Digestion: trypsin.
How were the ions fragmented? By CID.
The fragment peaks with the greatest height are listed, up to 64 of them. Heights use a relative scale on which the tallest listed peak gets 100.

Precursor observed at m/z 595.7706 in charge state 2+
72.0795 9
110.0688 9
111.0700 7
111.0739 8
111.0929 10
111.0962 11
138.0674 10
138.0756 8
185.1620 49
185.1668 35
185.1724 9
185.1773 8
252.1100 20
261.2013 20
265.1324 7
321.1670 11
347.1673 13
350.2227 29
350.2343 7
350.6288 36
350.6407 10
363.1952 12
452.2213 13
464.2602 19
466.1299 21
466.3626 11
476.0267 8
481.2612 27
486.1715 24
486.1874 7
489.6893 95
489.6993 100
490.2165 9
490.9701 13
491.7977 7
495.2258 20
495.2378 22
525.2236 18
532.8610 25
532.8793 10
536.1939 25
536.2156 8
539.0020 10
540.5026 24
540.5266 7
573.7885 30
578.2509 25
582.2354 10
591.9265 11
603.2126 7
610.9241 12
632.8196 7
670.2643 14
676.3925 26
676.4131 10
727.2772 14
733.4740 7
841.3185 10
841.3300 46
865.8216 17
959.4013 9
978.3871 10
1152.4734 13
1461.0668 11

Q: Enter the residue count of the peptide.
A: The peptide is 10 residues long.

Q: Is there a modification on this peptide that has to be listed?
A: Yes, modified as follows: carbamidomethylation on C7.

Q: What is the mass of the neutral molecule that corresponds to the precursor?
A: Mass (neutral) 1189.527 Da, computed as (m/z − 1.00728) × 2.

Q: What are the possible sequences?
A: IVHNGYC[Carbamidomethyl]DGR (0.99)

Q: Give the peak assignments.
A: y3 (347.1673); y5 (670.2643); y6 (727.2772); y7 (841.3300); y8 (978.3871); y8(2+) (489.6993); b3 (350.2227); b4 (464.2602); b8 (959.4013); a2 (185.1668); imm V (72.0795); imm H (110.0688)

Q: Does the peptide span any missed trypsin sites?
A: None were missed.